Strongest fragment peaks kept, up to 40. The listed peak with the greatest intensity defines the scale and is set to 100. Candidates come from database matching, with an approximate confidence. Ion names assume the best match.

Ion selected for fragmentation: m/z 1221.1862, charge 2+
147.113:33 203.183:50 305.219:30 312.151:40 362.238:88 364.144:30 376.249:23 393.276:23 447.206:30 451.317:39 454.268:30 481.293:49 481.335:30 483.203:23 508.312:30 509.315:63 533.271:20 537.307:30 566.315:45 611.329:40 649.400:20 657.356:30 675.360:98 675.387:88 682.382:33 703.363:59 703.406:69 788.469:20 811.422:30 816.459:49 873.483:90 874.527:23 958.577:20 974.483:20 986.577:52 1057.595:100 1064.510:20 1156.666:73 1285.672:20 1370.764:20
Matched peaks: 1057.60 is b8, 873.48 is b6, 362.24 is b1, 1156.67 is b9, 986.58 is b7, 816.46 is b5, 566.32 is b3, 312.15 is internal VPD, 451.32 is y1, 682.38 is y3, 811.42 is y4, 788.47 is a5, 958.58 is a7, 974.48 is y5
Call: [+304.2054]-GFGHIGIAVPDVYEAC[+57.0215]K[+304.2054] [99%]
Modified residues: an iTRAQ 8-plex tag on the N-terminus, carbamidomethylation on C16 and an iTRAQ 8-plex tag on K17 | Elemental formula: C97[13C]14H173N27[15N]2O30S | Monoisotopic mass: 2440.3034 Da | Error: +22.3 ppm | Bond coverage: 11 of 16 | From protein: Lactoylglutathione lyase (Glo1, Q6P7Q4) | Protein positions: 124-140 | Organism: Rattus norvegicus | Observed mass: 2440.358 Da | Order taken from the database: F2-G3, H4-I5, P10-V12, A15-C16

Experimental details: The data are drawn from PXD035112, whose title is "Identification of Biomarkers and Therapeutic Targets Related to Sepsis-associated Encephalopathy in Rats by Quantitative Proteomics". Species sampled: Rattus norvegicus. The study looks for brain proteins altered in sepsis-associated encephalopathy in a rat model. Rats got cecal ligation and puncture (CLP) or sham surgery, whole brains were taken 24 h later, and pooled brain lysates from both groups were compared by isobaric-labelled quantitative proteomics. Sample details: strain: Sprague-Dawley; material: whole brain tissue; time: 24 h after surgery; mixed groups: cecal ligation and puncture sepsis and sham surgery. Peptides were produced with trypsin as the protease. The instrument in this experiment was TripleTOF 5600.